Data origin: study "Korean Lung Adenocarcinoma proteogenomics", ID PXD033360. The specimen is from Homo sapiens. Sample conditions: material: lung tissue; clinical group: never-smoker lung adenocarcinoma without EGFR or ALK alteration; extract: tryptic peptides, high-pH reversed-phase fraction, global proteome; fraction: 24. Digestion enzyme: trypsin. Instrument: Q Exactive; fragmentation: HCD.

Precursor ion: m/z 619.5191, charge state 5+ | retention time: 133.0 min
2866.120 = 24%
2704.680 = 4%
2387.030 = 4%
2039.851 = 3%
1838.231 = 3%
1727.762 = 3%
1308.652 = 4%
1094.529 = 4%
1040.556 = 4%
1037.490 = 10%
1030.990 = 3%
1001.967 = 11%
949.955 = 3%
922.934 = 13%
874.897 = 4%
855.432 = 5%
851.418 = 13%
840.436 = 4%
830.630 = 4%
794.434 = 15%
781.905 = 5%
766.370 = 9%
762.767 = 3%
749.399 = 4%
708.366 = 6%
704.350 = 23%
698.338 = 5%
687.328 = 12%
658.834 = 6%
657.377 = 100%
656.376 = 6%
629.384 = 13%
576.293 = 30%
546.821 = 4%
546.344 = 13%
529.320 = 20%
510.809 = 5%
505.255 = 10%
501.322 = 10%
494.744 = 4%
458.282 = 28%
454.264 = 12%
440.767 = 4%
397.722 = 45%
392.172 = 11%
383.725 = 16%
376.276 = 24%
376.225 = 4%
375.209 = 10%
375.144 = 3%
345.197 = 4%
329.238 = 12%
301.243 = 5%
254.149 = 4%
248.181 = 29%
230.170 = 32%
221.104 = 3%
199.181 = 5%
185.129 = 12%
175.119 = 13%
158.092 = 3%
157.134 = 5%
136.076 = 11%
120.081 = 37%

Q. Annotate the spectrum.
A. 175.119 y1, 392.172 y3, 505.255 y4, 576.293 y5, 704.350 y6, 851.418 y7, 494.744 y8++, 766.370 y12++, 922.934 y15++, 1001.967 y17++, 1037.490 y18++, 329.238 b1, 458.282 b2, 529.320 b3, 657.377 b4, 794.434 b5, 397.722 b5++, 454.264 b6++, 510.809 b7++, 158.092 y1-NH3, 375.144 y3-NH3, 687.328 y6-NH3, 301.243 a1, 501.322 a3, 629.384 a4, 157.134 internal LA-CO, 185.129 internal LA, 120.081 imm F, 230.170 tag ion

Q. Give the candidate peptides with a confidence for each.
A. (+229.16)-VEAQHILASAPTDRNLC(+57.02)HFQALGC(+57.02)R (99%)